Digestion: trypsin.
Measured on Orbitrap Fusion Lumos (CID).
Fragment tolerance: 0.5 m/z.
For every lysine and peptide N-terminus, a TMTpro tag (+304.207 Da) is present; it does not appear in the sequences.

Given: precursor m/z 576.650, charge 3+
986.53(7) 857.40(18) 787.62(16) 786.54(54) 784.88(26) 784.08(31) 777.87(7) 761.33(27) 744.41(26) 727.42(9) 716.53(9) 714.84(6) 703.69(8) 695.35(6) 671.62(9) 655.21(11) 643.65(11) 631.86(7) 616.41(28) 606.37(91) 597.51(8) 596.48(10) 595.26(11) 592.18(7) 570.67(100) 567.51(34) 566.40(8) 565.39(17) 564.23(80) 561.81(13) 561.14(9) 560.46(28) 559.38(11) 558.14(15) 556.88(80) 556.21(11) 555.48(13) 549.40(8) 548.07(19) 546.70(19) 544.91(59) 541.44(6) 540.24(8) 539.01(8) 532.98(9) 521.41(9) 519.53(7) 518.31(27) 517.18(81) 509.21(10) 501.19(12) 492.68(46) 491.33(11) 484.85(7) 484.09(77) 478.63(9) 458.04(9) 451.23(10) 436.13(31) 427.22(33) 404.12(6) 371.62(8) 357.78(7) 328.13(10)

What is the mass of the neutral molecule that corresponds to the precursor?
1726.928 Da, from (m/z − 1.00728) × 3.

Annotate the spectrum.
b3++ 328.13, b4++ 371.62, b1 404.12, b5++ 436.13, b6++ 492.68, b2-NH3 501.19, y5 517.18, b7++ 556.88, precursor-H2O+++ 570.67, y6 616.41, b9++ or b3 655.21, y7 744.41, y8 857.40, y9 986.53

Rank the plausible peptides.
- VNHSELQVPTSGR (firm)

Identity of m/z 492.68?
Identity of m/z 492.68: b6++ - the first 6 residues (VNHSEL), charge 2+.

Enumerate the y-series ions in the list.
y5, y6, y7, y8 and y9.

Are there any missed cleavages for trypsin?
Count: 0.

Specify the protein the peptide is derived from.
Protein VAC14 homolog (Vac14, Q80WQ2), residues 490 to 502.